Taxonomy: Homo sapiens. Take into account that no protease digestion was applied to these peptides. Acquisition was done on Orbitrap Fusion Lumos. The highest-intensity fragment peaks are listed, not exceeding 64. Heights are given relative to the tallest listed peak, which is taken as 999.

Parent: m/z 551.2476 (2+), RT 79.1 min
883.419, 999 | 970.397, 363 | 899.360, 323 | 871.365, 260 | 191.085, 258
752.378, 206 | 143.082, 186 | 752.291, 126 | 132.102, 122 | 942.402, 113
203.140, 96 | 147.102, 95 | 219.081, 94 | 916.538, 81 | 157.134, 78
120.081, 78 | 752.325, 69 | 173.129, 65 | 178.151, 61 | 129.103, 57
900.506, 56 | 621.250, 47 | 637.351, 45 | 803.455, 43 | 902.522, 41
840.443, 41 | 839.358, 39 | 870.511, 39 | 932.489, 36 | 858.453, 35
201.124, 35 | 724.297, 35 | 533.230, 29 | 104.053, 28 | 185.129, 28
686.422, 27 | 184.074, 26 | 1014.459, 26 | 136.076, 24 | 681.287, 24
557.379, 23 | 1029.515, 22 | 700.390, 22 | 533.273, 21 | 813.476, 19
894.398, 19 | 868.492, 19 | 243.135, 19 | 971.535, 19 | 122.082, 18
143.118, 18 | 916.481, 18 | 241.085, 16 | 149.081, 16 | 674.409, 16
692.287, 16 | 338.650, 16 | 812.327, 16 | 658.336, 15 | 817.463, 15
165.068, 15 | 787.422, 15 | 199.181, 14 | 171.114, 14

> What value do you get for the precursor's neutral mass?
1100.481 Da, calculated as (m/z − 1.00728) × 2.

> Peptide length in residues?
Its length is 9 residues.

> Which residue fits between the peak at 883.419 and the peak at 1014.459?
The residue matching the gap of 131.040 is methionine (M), residue mass 131.040.

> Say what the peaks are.
y1: 132.102
y2: 203.140
y5: 637.351
y6: 752.378
y7: 883.419
y8: 1014.459
b2: 219.081
b5: 621.250
b6: 752.291
b7: 899.360
b8: 970.397
y2-H2O: 185.129
a2: 191.085
a6: 724.297
a7: 871.365
a8: 942.402
M immonium: 104.053
F immonium: 120.081

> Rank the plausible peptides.
SMMDRMFAL (prob. 0.99)